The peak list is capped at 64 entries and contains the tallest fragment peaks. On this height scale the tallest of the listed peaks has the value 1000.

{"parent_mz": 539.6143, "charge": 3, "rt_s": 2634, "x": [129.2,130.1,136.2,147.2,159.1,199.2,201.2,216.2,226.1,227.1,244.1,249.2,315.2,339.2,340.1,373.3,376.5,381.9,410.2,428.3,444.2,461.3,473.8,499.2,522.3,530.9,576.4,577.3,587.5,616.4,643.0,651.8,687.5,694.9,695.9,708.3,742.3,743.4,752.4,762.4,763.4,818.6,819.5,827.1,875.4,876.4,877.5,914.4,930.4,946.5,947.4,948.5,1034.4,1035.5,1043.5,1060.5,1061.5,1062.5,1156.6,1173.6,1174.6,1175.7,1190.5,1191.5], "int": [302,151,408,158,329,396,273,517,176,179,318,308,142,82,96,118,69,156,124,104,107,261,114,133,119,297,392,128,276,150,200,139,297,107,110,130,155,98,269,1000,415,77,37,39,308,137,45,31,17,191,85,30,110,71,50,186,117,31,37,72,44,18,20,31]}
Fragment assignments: 762.4 y6, 216.2 a2, 763.4 y6+i, 576.4 y5, 159.1 imm. W, 244.1 b2, 875.4 y7, 530.9 y9^2, 687.5 y12^2, 587.5 y10^2, 461.3 y4, 643.0 y11-H2O^2, 946.5 y8, 1060.5 y9, 227.1 b2-NH3, 226.1 b2-H2O, 147.2 y1, 381.9 y6^2, 742.3 b7, 315.2 b3, 651.8 y11^2, 876.4 y7+i, 577.3 y5+i, 1061.5 y9+i, 473.8 y8^2, 444.2 b4 or y4-NH3, 428.3 b8^2, 947.4 y8+i, 1173.6 y10, 1043.5 y9-NH3, 1174.6 y10+i
Best hit: NEAELNALWDSKVK
ID confidence: 99%
Molecular formula: C71H113N19O24; Theoretical neutral mass: 1615.8206 Da; Error: +0.3 ppm; Share of listed intensity explained: 64%; Backbone bonds with an ion: 10 of 13; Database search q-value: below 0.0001; Neutral mass: 1615.821 Da; Order not fixed by the main ion series: N1-E2, S11-V13

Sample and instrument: Enzyme used for proteolysis: trypsin. Data were collected with HCD fragmentation on Orbitrap Fusion. Low-resolution MS/MS; allow 0.5 m/z on fragment masses.